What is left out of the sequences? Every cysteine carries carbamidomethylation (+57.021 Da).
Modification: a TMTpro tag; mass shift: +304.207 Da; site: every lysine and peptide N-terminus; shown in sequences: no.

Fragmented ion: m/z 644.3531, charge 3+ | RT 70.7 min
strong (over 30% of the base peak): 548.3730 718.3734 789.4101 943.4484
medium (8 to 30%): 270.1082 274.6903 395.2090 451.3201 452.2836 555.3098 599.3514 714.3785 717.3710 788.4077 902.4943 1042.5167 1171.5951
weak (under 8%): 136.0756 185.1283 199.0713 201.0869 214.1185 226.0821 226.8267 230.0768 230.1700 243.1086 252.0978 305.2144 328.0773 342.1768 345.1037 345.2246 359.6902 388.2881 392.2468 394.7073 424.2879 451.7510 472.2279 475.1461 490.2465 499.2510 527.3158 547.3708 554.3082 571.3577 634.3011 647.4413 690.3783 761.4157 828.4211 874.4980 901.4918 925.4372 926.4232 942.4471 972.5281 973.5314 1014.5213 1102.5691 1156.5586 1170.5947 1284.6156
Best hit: FFDNDVNQVPK - 99%
PTMs: only the fixed ones
Intensity explained: 40%
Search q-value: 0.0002
Peak labels:
* 274.69 = y2^2
* 305.21 = intact tag
* 342.18 = internal VNQ
* 345.10 = internal DND
* 424.29 = a1
* 451.32 = y1
* 452.28 = b1
* 548.37 = y2
* 571.36 = a2
* 599.35 = b2
* 647.44 = y3
* 714.38 = b3
* 828.42 = b4
* 925.44 = b5-H2O
* 926.42 = b5-NH3
* 943.45 = b5
* 1014.52 = a6
* 1042.52 = b6
* 1156.56 = b7
* 1284.62 = b8

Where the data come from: Proteins were digested with trypsin. Instrument for these spectra: Orbitrap Fusion Lumos.